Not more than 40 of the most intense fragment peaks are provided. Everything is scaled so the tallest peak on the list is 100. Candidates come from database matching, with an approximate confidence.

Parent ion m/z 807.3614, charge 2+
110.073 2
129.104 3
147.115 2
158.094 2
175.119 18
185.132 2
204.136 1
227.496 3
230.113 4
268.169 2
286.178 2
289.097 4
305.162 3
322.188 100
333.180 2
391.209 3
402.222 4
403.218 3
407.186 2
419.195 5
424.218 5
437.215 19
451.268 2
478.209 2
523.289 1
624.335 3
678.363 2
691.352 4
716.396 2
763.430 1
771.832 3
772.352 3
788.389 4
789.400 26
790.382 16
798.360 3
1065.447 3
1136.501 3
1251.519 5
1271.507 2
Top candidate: APGHDASGDDNPFGTR
Probability correct: 90%
PTMs: none | Precursor mass error: +13.4 ppm | Share of listed intensity explained: 16% | Protein match: PPFIA binding protein 1 (PPFIBP1, F1MQQ8) | Taxon: Bos taurus | Measured neutral mass: 1612.708 Da
Interpreted peaks:
175.119,y1
691.352,y6
1065.447,y10
1136.501,y11
1251.519,y12
771.832,y15²⁺
478.209,b5
158.094,y1-NH3
798.360,parent-H2O²⁺
110.073,immonium H

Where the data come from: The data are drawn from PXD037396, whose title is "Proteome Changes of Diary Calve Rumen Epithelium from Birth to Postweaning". The sample was prepared from Bos taurus. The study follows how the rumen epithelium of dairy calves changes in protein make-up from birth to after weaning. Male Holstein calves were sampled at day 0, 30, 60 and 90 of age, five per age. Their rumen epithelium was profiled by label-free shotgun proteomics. The sample: strain: Holstein; material: rumen epithelium. Protease for the digest: trypsin. Recorded with HCD fragmentation (instrument: Q Exactive HF).